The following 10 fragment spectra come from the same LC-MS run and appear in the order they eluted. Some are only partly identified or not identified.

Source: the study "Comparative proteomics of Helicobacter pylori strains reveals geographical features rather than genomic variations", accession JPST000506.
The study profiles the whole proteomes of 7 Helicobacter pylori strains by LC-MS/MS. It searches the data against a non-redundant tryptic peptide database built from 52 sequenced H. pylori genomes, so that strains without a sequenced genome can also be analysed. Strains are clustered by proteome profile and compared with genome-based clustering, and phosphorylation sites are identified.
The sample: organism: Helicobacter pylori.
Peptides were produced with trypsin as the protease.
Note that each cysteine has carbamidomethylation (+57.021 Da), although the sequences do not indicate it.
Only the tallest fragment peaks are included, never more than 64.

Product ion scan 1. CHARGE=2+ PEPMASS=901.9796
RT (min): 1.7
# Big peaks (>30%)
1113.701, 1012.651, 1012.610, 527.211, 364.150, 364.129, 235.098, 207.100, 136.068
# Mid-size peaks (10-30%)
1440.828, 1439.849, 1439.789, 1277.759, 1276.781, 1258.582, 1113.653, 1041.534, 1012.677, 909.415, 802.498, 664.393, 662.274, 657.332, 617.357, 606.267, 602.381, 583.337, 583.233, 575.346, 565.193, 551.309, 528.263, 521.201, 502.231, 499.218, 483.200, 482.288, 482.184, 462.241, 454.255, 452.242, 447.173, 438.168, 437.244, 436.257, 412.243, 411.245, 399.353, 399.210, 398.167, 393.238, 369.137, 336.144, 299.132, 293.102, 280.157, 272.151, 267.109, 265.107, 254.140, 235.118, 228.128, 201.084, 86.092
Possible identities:
  YAEYYTPLSIASIIAK - probable
Modifications: none
Elemental formula: C86H131N17O25
Precursor mass error: -3.1 ppm
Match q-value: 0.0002
Stretches of unproven order: Y1-E3, P7-L8, S9-I10, A11-K16
Fragment ions:
- b3, 364.150
- y8-NH3(2+), 393.238
- a4, 499.218
- b4, 527.211
- y6, 602.381
- y8, 802.498
- y10, 1012.651
- y11, 1113.701
- y13, 1439.789

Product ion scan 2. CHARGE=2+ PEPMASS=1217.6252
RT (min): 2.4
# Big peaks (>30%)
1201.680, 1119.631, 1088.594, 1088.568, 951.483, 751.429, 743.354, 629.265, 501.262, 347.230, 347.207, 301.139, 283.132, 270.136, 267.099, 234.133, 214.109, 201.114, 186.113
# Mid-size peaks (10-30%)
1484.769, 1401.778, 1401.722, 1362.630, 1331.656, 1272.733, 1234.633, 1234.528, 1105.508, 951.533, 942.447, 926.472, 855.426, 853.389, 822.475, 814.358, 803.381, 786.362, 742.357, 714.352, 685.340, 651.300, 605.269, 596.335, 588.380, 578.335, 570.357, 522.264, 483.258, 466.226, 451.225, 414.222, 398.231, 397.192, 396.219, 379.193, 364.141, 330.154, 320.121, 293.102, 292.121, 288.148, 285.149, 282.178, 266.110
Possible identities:
  NVSLSIKQYEAIHEAYQILSK - probable
Modifications: none
Elemental formula: C110H176N28O34
Precursor mass error: -22.4 ppm
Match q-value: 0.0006
Stretches of unproven order: N1-S5, I6-Y9, E10-A11, Q17-I18, L19-K21
Fragment ions:
- y3, 347.230
- b4-H2O, 396.219
- b5-H2O, 483.258
- b5, 501.262
- y5-H2O, 570.357
- y5, 588.380
- b6-H2O, 596.335
- y6, 751.429
- y7, 822.475
- y8, 951.533
- y9, 1088.568
- y10, 1201.680
- y12, 1401.722

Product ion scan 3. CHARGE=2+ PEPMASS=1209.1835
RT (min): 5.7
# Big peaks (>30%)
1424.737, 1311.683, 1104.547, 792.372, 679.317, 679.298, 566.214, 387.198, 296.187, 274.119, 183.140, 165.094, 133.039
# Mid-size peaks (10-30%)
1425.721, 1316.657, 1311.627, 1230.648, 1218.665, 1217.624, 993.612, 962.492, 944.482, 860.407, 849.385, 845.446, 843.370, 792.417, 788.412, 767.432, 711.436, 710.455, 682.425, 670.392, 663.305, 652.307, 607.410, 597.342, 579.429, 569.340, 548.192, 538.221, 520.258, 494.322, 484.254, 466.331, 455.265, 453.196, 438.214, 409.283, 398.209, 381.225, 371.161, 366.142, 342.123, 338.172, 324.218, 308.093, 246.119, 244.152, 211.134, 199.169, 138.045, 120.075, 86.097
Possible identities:
  ILCLPLIGIIPEDSHIISATNK - possible
Fragment ions:
- Imm-L/I, 86.097
- b3, 387.198
- b5, 597.342
- y16-H2O(2+), 845.446
- b9, 993.612
- y13, 1424.737

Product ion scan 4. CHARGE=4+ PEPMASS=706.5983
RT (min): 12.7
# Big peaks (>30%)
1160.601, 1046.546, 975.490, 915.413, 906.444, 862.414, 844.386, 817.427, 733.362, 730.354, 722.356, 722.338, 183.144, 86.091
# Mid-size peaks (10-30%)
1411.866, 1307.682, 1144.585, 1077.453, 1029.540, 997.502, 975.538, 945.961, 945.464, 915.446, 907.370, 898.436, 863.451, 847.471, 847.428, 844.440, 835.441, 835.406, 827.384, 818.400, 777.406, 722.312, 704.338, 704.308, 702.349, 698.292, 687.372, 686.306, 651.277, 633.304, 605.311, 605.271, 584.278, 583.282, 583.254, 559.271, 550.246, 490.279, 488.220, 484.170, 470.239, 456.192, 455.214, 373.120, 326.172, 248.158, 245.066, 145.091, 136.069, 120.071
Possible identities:
  TASDIYALVPIDEQFNAIEQDEITK - probable
Modifications: none
Elemental formula: C125H195N29O45
Precursor mass error: -7.8 ppm
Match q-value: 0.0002
Stretches of unproven order: T1-A7, P10-F15, E22-I23, T24-K25
Fragment ions:
- y2, 248.158
- internal PID, 326.172
- internal PIDE, 455.214
- y4, 490.279
- y5, 605.311
- precursor-NH3(4+), 702.349
- b7-H2O, 704.338
- b7, 722.338
- y6, 733.362
- b8, 835.406
- y7, 862.414
- y16(2+), 945.464
- y16(2+) 13C, 945.961
- y8, 975.490
- y9, 1046.546
- y10, 1160.601

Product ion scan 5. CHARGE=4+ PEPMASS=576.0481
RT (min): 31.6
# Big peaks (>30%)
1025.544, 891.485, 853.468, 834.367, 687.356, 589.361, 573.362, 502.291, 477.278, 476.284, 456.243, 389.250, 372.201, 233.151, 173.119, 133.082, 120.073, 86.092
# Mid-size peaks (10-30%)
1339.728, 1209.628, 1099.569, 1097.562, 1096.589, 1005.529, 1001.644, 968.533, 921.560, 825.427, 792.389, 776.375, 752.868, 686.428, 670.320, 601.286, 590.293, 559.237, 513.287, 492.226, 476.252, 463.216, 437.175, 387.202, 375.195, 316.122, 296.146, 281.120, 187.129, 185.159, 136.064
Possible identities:
  SLNAGFFGGIQLAGDTYISTLR - probable
Modifications: none
Elemental formula: C104H161N27O32
Precursor mass error: -7.3 ppm
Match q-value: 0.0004
Stretches of unproven order: S1-F6, F7-Q11, L12-A13, G14-D15, T16-Y17, T20-R22
Fragment ions:
- y3, 389.250
- y4, 476.284
- y5, 589.361
- b6, 590.293
- b8-H2O, 776.375
- b9-NH3, 834.367
- y7, 853.468
- y9, 1025.544
- y11, 1209.628

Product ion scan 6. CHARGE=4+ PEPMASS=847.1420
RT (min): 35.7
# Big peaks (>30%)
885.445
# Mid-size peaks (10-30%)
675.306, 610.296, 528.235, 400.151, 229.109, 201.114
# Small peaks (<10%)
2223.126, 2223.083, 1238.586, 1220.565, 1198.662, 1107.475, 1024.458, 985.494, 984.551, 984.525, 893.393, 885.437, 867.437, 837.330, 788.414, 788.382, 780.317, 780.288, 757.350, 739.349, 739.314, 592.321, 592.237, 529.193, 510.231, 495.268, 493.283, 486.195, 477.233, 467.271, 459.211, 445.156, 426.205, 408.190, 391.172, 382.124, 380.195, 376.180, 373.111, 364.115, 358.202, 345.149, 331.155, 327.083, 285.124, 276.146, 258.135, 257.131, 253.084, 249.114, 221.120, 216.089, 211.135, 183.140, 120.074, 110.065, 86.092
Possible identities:
  DIFTNNDCAIGNVHPCDIMTLVPIFHDEK - probable
Modifications: only the fixed ones
Elemental formula: C147H225N39O47S3
Precursor mass error: -5.6 ppm
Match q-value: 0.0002
Stretches of unproven order: D1-F3, N5-M19, T20-L21, H26-K29
Fragment ions:
- b3, 376.180
- b4, 477.233
- internal PIFH, 495.268
- y4-H2O, 510.231
- y4, 528.235
- internal PIFHD, 610.296
- y5, 675.306
- y6, 788.382
- y7-H2O, 867.437
- y7, 885.445
- y8, 984.525
- y10, 1198.662

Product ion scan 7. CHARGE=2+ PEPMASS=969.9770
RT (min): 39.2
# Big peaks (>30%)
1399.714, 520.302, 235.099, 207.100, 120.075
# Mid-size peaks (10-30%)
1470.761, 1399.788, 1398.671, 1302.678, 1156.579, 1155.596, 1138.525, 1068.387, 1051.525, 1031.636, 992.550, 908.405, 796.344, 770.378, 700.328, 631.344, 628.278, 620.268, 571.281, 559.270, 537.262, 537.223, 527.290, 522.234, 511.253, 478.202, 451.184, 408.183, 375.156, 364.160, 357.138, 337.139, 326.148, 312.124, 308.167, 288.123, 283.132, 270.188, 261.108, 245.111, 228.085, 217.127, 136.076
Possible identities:
  SFFSAPFYETIEPYLK - probable
Modifications: none
Elemental formula: C96H131N17O26
Precursor mass error: -2.9 ppm
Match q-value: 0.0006
Stretches of unproven order: S1-S4, E9-K16
Fragment ions:
- Imm-Y, 136.076
- b3-H2O, 364.160
- b5-H2O, 522.234
- y5-H2O, 631.344
- y13-H2O(2+), 770.378
- y8, 992.550
- y9, 1155.596
- y10, 1302.678
- y11, 1399.714
- y12, 1470.761

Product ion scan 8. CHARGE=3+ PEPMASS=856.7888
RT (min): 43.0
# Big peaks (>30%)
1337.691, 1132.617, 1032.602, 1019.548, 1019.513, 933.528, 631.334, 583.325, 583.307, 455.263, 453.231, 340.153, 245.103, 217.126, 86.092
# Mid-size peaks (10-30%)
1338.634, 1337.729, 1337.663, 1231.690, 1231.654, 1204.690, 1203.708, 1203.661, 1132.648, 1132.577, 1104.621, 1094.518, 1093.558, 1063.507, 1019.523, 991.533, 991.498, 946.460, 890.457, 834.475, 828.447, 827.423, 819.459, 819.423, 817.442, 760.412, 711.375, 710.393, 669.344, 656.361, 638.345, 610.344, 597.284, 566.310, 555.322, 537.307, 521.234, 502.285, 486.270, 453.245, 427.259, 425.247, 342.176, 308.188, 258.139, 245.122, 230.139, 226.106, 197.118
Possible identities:
  LRESGIYAEIVPFFESVENIQK - probable
Modifications: none
Elemental formula: C118H182N28O36
Precursor mass error: +6.8 ppm
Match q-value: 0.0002
Stretches of unproven order: L1-S4, G5-I6, P12-F13, F14-E15, S16-V17, E18-K22
Fragment ions:
- y2-NH3, 258.139
- b4, 486.270
- internal PFFE, 521.234
- y5, 631.334
- b6, 656.361
- y11(2+), 669.344
- y7, 817.442
- b7, 819.423
- b8, 890.457
- b9, 1019.513
- y9, 1093.558
- b10, 1132.617
- a11, 1203.661
- b11, 1231.654
- y11, 1337.663

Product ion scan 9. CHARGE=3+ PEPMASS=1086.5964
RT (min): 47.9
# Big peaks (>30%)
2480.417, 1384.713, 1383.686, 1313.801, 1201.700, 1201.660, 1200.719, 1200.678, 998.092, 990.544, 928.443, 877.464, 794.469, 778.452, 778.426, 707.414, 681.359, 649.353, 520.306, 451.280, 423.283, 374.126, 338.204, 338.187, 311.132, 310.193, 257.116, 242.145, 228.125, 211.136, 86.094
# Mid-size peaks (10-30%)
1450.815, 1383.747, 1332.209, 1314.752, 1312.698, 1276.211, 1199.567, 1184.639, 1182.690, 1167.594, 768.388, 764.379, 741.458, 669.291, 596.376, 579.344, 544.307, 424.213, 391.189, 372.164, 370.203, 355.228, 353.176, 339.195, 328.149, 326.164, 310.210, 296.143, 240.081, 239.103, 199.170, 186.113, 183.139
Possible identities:
  [Gln->pyro-Glu]-QILIQQALGSNDPIVYAHLPIILDETSGKK - probable
Modifications: cyclisation to pyroglutamate on the N-terminus
Elemental formula: C148H241N37O45
Precursor mass error: -1.0 ppm
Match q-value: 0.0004
Stretches of unproven order: Q1-L3, I4-Q5, L8-A17, H18-L19, P20-I21, T26-K30
Fragment ions:
- Imm-L/I, 86.094
- a3, 310.210
- b3, 338.204
- internal YAH, 372.164
- y5, 520.306
- b5, 579.344
- y6, 649.353
- b6, 707.414
- y7, 764.379
- b7, 778.452
- y8, 877.464
- y9, 990.544
- y11-H2O, 1182.690
- y11, 1200.678
- y24(2+), 1276.211
- y13, 1450.815

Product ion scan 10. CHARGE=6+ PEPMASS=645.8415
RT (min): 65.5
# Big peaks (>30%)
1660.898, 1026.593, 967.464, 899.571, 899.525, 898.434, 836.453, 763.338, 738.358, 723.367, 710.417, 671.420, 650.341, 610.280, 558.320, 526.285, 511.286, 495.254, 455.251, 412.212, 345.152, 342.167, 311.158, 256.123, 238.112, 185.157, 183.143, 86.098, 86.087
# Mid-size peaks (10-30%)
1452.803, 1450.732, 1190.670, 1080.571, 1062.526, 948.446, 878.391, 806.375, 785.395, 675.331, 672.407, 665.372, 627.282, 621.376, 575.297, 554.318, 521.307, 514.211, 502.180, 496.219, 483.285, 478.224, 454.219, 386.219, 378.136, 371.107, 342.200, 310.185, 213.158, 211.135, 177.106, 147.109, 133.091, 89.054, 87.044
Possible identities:
  LVESFDDAAILNNLLAPSAVGVPITCYQNIITGPRK - possible
Fragment ions:
- Imm-L/I, 86.098
- y1, 147.109
- b2, 213.158
- b3, 342.200
- y6, 671.420
- b9, 948.446
- y9, 1026.593
- y12, 1450.732
- y27-H2O(2+), 1452.803
- y14, 1660.898